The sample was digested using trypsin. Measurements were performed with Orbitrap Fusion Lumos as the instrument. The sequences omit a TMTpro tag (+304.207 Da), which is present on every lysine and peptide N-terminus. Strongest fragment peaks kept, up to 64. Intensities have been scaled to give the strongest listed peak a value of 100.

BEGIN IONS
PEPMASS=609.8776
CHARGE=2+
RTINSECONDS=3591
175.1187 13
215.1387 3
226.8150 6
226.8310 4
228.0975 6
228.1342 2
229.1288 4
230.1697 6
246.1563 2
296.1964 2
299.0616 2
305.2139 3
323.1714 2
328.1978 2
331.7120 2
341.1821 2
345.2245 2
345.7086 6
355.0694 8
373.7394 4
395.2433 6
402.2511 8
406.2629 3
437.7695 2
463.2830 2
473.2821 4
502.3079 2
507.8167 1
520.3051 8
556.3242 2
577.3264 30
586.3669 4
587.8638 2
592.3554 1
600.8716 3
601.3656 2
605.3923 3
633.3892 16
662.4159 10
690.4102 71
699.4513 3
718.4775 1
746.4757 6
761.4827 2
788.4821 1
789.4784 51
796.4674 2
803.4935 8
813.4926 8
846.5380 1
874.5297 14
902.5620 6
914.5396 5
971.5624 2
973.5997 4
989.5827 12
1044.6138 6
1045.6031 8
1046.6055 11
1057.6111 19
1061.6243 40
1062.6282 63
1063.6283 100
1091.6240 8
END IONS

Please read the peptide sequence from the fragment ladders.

The precursor ion (m/z 609.8776, charge 2+) has a neutral mass of 1217.741 Da.

y ladder, read from the C-terminal end, beginning with water plus a proton (19.018):
y1 175.1187: +156.1009 = R
y2 246.1563: +71.0376 = A
y3 345.2245: +99.0682 = V
y(n) 473.2821: +128.0576 = a gap that fits Q, or A + G (order open)
y(n) 586.3669: +113.0848 = L/I
y(n) 699.4513: +113.0844 = L/I
y(n) 813.4926: +114.0413 = N
Interval from the last y ion to the full peptide (MH+): 405.26 = T with the terminal +304.21

b ladder, starting at 1.007 for a proton, read from the N-terminus:
b1 406.2629: +405.2556 = T with the terminal +304.21
b2 520.3051: +114.0422 = N
b3 633.3892: +113.0841 = L/I
b4 746.4757: +113.0865 = L/I
b5 803.4935: +57.0178 = G
b6 874.5297: +71.0362 = A
b7 973.5997: +99.0700 = V
From the final b ion to the full peptide (MH+, water subtracted): 227.14 = a gap that fits A + R, or L/I + N, or Q + V (order open)

Matched to TNLIGAVAR, 1217.742 Da calc. The mass differences alone cannot distinguish L from I.

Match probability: 99%
Explained peaks:
y1	175.12
y2-NH3	229.13
y2	246.16
intact tag	305.21
y3-NH3	328.20
y3	345.22
b1	406.26
y5	473.28
b2	520.31
y6	586.37
parent-H2O++	600.87
parent-NH3++	601.37
a3	605.39
b3	633.39
y7	699.45
a4	718.48
b4	746.48
y8-NH3	796.47
b5	803.49
y8	813.49
a6	846.54
b6	874.53
b7	973.60